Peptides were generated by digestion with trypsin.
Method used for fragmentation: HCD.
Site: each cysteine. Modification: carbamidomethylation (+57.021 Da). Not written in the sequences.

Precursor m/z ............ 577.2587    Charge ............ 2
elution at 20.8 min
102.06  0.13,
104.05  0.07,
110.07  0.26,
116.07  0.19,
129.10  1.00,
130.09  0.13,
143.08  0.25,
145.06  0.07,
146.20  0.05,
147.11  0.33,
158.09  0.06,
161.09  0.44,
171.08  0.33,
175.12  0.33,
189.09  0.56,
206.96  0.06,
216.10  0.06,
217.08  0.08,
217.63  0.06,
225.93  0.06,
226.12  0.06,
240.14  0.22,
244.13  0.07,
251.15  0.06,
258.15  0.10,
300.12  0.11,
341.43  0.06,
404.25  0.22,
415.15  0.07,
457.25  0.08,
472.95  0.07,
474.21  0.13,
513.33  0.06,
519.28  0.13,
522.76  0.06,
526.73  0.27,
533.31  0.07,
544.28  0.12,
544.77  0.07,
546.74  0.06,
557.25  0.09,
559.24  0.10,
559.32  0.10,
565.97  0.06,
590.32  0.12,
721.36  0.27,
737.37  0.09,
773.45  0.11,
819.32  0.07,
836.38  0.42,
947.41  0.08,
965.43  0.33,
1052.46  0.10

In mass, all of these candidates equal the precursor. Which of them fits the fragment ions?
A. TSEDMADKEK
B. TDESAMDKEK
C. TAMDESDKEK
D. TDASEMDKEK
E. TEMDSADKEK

Answer: A

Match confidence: almost certain
Explained peaks: 102.06 imm E, 104.05 imm M, 129.10 y1-18, 130.09 y1-17, 147.11 y1, 161.09 a2, 171.08 b2-18, 189.09 b2, 217.08 internal SE, 244.13 internal DK, 258.15 y2-18, 300.12 b3-18, 404.25 y3, 415.15 b4-18, 474.21 y8-18^2+, 519.28 y4, 526.73 y9^2+, 590.32 y5, 721.36 y6, 836.38 y7, 947.41 y8-18, 965.43 y8, 1052.46 y9